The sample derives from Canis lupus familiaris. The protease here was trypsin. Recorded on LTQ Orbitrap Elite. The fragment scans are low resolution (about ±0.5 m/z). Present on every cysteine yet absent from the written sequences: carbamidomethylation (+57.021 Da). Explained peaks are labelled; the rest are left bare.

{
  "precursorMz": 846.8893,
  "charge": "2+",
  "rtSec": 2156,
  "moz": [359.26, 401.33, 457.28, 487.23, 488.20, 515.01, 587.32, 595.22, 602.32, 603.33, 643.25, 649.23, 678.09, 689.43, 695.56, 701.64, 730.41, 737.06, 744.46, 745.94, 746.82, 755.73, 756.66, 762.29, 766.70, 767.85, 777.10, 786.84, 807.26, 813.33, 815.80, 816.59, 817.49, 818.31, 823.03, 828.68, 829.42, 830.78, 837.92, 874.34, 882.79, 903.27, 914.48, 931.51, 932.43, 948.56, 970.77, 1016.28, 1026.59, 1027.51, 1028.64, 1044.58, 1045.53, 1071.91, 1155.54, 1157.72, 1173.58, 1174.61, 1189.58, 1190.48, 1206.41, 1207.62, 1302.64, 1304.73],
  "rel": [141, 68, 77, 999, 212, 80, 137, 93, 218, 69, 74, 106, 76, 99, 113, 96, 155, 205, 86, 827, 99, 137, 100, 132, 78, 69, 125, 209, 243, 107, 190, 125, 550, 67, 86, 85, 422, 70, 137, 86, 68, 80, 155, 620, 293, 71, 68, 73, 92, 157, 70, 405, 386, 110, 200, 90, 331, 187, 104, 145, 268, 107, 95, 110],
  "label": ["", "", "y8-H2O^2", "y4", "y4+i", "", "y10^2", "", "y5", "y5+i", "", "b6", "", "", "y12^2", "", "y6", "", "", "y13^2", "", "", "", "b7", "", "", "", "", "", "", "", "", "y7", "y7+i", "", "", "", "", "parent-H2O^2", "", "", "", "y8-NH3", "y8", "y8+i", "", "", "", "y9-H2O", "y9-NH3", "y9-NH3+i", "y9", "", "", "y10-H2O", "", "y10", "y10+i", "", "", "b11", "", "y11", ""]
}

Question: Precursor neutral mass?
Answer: M = (m/z − 1.00728) × 2 = 1691.764 Da.

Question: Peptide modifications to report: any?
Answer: No, there is none to report.

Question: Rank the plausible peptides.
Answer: SDTSEELNSQDSPRK (firm)

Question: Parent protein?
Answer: Na(+)/H(+) exchange regulatory cofactor NHE-RF (NHERF1, A0A8P0SA85), residues 298 to 312; it is shared, with other genes numbering 1.

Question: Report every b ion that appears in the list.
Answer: b6, b7 and b11.